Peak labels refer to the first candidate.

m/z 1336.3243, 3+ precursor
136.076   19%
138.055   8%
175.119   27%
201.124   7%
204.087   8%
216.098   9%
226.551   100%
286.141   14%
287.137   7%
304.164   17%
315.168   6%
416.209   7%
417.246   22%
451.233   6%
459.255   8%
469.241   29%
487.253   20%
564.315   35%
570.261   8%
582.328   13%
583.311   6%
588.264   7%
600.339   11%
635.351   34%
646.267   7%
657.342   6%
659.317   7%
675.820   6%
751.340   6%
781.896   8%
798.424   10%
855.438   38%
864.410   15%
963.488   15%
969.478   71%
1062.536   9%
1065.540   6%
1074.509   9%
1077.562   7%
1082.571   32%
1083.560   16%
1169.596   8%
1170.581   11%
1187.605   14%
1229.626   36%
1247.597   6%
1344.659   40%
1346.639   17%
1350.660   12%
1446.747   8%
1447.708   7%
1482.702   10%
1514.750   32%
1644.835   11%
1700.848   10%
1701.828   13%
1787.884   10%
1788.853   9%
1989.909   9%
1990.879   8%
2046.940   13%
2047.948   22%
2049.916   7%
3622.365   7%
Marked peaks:
175.12  y1+
304.16  y2+
417.25  y3+
564.32  y4+
635.35  y5+
798.42  y6+
855.44  y7+
969.48  y8+
1082.57  y9+
1229.63  y10+
1344.66  y11+
1514.75  y13+
1700.85  y15+
1787.88  y16+
1989.91  y18+
2046.94  y19+
201.12  b2+
315.17  b3+
416.21  b4+
487.25  b5+
600.34  b6+
1074.51  b12+
1187.61  b13+
1350.66  b14+
287.14  y2-NH3+
1065.54  y9-NH3+
469.24  b5-H2O+
582.33  b6-H2O+
583.31  b6-NH3+
1169.60  b13-H2O+
1170.58  b13-NH3+
1644.84  b17-NH3+
459.26  a5+
216.10  int(NT)
286.14  int(VAD)
136.08  imm(Y)
2047.95  y19+ 13C
Interpretation: SLNTAIGGSASDIYLVVADIGSDSGEGLDFINGYAFLER
Probability correct: 0.99
Mods: none
Molecular formula: C177H272N44O62
Monoisotopic mass: 4005.9484 Da
Mass error: +0.7 ppm
Share of listed intensity explained: 67%
Backbone bonds with an ion: 24 of 38

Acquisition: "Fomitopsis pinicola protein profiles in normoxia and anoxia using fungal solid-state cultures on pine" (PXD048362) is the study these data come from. The biological material was derived from Fomitopsis pinicola. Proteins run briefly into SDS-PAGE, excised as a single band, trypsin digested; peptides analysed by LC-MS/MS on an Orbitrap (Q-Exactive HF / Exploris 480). The protease used was trypsin. Instrument = Orbitrap Exploris 480.